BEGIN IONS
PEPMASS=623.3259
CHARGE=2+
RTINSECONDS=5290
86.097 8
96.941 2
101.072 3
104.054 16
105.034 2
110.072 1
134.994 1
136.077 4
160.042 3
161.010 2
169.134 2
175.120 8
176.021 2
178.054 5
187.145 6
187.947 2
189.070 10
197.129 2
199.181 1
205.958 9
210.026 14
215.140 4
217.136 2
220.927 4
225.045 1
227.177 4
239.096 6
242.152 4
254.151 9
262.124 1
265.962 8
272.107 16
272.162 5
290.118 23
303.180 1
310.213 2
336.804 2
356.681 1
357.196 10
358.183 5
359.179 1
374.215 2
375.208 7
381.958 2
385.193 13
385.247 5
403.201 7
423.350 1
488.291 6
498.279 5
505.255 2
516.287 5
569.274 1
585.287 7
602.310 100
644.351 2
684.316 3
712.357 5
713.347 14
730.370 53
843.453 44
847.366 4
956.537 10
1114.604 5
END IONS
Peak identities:
* 175.120 = y1+
* 303.180 = y2+
* 374.215 = y3+
* 505.255 = y4+
* 602.310 = y5+
* 730.370 = y6+
* 843.453 = y7+
* 956.537 = y8+
* 1114.604 = y10+
* 189.070 = b2+
* 290.118 = b3+
* 403.201 = b4+
* 516.287 = b5+
* 644.351 = b6+
* 585.287 = y5-NH3+
* 713.347 = y6-NH3+
* 272.107 = b3-H2O+
* 385.193 = b4-H2O+
* 498.279 = b5-H2O+
* 262.124 = a3+
* 375.208 = a4+
* 488.291 = a5+
* 187.145 = internal TL-CO
* 197.129 = internal TL-H2O
* 199.181 = internal LL-CO
* 215.140 = internal TL
* 227.177 = internal LL
* 242.152 = internal LQ
* 254.151 = internal GTL-H2O
* 272.162 = internal GTL
* 385.247 = internal GTLL
* 86.097 = Imm-L/I
* 101.072 = Imm-Q
* 104.054 = Imm-M
Match: MGTLLQPMAQR - 99%
Error: +0.2 ppm
Share of listed intensity explained: 79%
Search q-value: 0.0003
Stretches of unproven order: none

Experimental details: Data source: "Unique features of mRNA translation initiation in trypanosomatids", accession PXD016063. The study covers Leishmania tarentolae and Trypanosoma cruzi strain CL Brener. The study determines the cryo-EM structure of the 43S pre-initiation complex from Trypanosoma cruzi and compares features with mammals. Mass spectrometry identified the protein composition of purified initiation complexes, including a kinetoplastid-specific DDX60-like helicase. Peptides were generated by digestion with trypsin. Instrument used: Q Exactive.